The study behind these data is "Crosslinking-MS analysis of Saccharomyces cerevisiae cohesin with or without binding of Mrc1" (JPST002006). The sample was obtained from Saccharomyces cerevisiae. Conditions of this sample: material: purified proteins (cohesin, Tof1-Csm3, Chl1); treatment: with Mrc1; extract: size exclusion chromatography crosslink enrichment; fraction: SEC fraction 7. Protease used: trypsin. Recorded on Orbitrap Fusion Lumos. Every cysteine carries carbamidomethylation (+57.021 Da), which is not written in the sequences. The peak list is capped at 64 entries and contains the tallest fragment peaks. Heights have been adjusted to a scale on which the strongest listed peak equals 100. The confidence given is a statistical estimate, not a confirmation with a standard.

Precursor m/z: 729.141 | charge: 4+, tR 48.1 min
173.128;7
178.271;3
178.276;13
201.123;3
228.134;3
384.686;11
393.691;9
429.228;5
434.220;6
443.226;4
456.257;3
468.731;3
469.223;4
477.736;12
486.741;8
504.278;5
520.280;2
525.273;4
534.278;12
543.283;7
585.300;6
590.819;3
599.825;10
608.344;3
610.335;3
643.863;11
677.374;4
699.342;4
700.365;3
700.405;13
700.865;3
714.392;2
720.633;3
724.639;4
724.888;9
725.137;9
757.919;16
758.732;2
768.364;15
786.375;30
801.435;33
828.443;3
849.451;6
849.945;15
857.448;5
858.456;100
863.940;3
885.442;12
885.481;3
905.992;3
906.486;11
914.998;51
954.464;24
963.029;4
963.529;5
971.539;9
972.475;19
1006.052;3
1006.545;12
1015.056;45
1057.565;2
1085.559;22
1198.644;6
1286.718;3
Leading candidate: AREVENSVSLLNSDIANLRTQVTQQK 99%
Mods: none
Formula: C121H209N39O44
Calculated monoisotopic mass: 2912.5316 Da
Backbone bonds with an ion: 14 of 25
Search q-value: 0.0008
Taxon: Saccharomyces cerevisiae
Residues the ladder does not order: A1-V4, N17-V22, T23-K26
Interpreted peaks: 173.128 is internal SL-28 | 201.123 is internal SL | 228.134 is internal LN | 384.686 is b7-18(2+) | 393.691 is b7(2+) | 434.220 is b8-18(2+) | 443.226 is b8(2+) | 456.257 is b4 | 477.736 is b9-18(2+) | 486.741 is b9(2+) | 504.278 is y4 | 534.278 is b10-18(2+) | 543.283 is b10(2+) | 585.300 is b5 | 590.819 is b11-18(2+) | 599.825 is b11(2+) | 608.344 is y10(2+) | 610.335 is y16(3+) | 643.863 is y11(2+) | 699.342 is b6 | 700.365 is b13(2+) | 700.405 is y12(2+) | 700.865 is b13(2+) 13C | 724.639 is p-18(4+) | 724.888 is p-17(4+) | 725.137 is p-17(4+) 13C | 757.919 is y13(2+) | 768.364 is b7-18 | 786.375 is b7 | 801.435 is y14(2+) | 849.451 is y15-18(2+) | 849.945 is b16(2+) | 857.448 is a8 | 858.456 is y15(2+) | 885.442 is b8 | 905.992 is y16-18(2+) | 906.486 is y16-17(2+) | 914.998 is y16(2+) | 954.464 is b9-18 | 963.029 is y17-17(2+) | 963.529 is y17-17(2+) 13C | 971.539 is y17(2+) | 972.475 is b9 | 1006.052 is y18-18(2+) | 1006.545 is y18-17(2+) | 1015.056 is y18(2+) | 1057.565 is a10 | 1085.559 is b10 | 1198.644 is b11 | 1286.718 is y11